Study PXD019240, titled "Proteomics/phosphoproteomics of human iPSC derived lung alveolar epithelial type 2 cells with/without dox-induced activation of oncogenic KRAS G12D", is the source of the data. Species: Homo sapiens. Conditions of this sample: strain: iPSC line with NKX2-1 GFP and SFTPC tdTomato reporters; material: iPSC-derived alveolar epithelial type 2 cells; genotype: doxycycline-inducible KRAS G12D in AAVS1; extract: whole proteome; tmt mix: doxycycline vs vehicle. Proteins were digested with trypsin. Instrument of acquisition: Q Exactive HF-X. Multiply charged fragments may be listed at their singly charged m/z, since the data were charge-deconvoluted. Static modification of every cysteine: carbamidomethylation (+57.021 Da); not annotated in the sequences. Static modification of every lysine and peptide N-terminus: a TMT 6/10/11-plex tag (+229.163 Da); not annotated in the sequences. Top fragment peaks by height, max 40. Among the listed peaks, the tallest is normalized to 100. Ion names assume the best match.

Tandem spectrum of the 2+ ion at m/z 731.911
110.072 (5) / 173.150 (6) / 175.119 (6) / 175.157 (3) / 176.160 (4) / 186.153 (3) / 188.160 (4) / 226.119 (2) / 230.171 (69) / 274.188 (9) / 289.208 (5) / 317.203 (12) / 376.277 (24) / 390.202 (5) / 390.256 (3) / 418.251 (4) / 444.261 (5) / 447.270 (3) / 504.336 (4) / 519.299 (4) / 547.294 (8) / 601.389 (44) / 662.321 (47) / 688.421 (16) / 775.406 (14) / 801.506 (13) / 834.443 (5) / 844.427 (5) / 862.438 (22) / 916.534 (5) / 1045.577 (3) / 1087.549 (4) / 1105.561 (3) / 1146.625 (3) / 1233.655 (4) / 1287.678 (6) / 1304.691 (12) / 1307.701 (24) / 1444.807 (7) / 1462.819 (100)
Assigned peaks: y1 +K 376.277; y2 +Q 504.336; y3 +P 601.389; y4 +S 688.421; y5 +L 801.506; y6 +D 916.534; y7 +E 1045.577; y8 +T 1146.625; b1 +S 317.203; b2 +T 418.251; b3 +E 547.294; b4 +D 662.321; b5 +L 775.406; b6 +S 862.438; b8 +PQ 1087.549; b6-H2O 844.427; a1 289.208; a2 390.256; a3 519.299; a6 834.443; precursor 1462.819; int(PQ) 226.119; whole tag 230.171
Potential peptides:
- STEDLSPQK, probability 99%
PTMs: only the fixed ones | Monoisotopic mass: 1461.8081 Da | Bonds covered: 8 of 8 | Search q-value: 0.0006